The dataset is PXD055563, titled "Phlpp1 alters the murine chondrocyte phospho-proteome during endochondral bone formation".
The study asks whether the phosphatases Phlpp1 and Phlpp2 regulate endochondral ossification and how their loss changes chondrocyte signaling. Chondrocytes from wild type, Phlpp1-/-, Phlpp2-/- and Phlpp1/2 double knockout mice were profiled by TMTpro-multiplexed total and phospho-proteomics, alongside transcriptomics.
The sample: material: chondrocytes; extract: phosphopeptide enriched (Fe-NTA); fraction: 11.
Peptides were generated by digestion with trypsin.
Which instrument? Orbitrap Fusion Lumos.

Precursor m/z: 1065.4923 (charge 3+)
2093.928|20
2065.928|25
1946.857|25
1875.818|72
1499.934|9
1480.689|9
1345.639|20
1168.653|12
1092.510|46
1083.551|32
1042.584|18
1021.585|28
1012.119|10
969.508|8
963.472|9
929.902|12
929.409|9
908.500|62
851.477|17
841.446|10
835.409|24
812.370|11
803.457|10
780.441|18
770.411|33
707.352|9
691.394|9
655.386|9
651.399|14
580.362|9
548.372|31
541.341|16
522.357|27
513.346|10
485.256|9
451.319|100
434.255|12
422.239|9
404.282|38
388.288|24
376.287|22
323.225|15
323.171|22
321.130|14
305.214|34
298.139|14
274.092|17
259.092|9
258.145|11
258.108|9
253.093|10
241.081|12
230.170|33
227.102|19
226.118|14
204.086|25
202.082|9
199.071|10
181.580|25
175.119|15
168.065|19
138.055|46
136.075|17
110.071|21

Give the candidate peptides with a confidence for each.
* [TMTpro]-VHNDAQNFDY[Phospho]DHDAFLGAEEAK[TMTpro] (confidence 99%)

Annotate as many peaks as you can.
110.071 -> imm. H, 136.075 -> imm. Y, 241.081 -> internal-EE-H2O, 253.093 -> internal-DH, 258.108 -> internal-GAE, 259.092 -> internal-EE, 305.214 -> cleaved tag, 376.287 -> a1, 404.282 -> b1, 451.319 -> y1, 485.256 -> b6(2+), 513.346 -> a2, 522.357 -> y2, 541.341 -> b2, 651.399 -> y3, 655.386 -> b3, 770.411 -> b4, 780.441 -> y4, 841.446 -> b5, 851.477 -> y5, 908.500 -> y6, 969.508 -> b6, 1021.585 -> y7, 1083.551 -> b7, 1168.653 -> y8, 1345.639 -> b9, 1946.857 -> y14-H2O, 2093.928 -> y15-H2O

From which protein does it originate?
Calumenin (Calu, O35887), residues 38 to 59.

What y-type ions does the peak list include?
y1, y2, y3, y4, y5, y6, y7 and y8.

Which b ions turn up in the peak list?
b1, b2, b3, b4, b5, b6, b7 and b9.

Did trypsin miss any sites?
There are none.